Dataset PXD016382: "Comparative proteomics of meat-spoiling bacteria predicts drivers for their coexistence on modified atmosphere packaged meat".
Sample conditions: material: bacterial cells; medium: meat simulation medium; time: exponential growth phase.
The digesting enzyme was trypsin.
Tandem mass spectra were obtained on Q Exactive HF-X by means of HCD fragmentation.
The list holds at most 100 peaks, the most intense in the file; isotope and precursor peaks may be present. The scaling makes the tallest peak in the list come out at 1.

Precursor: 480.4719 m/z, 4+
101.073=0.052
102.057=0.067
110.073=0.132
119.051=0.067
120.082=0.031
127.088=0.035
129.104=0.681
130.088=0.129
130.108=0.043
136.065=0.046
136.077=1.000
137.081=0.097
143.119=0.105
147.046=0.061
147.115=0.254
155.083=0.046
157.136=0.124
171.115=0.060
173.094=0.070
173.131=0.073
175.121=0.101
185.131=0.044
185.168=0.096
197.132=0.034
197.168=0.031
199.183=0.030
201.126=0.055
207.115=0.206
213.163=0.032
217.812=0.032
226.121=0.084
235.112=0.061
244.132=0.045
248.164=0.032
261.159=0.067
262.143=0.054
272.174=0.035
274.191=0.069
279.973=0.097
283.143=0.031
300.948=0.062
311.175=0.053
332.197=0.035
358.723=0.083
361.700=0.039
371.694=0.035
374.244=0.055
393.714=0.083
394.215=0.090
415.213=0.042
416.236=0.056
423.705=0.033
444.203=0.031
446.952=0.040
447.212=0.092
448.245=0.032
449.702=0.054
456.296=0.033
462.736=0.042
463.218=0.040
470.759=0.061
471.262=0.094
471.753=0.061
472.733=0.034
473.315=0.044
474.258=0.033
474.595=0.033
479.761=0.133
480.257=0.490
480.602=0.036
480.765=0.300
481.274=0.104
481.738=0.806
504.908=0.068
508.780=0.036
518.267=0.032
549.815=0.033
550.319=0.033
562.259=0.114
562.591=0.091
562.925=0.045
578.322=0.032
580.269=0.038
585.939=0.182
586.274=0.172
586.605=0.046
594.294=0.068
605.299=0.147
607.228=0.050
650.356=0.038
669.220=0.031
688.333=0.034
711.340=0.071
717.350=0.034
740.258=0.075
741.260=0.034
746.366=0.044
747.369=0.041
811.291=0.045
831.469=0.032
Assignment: YAGDHDDEANN(+0.98)DKVLNK, 0.98
Mods: deamidation on N11 | Formula: C79H119N23O33 | Matched intensity: 41% | Bond coverage: 11 of 16 | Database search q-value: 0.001 | Stretches of unproven order: G3-D4, D6-E8, A9-N10, D12-K13
Identified fragments: 102.057 imm. E, 110.073 imm. H, 129.104 y1-H2O, 130.088 y1-NH3, 130.108 y1-H2O isotope, 136.077 imm. Y, 137.081 imm. Y isotope, 147.115 y1, 207.115 a2, 235.112 b2, 244.132 y2-NH3, 261.159 y2, 358.723 y6^2+, 374.244 y3, 416.236 y7^2+, 473.315 y4, 504.908 y13^3+, 508.780 y9^2+, 562.259 y15^3+, 562.591 y15^3+ isotope, 562.925 y15^3+ 2nd isotope, 585.939 y16^3+, 586.274 y16^3+ isotope, 586.605 y16^3+ 2nd isotope, 688.333 y12^2+, 831.469 y7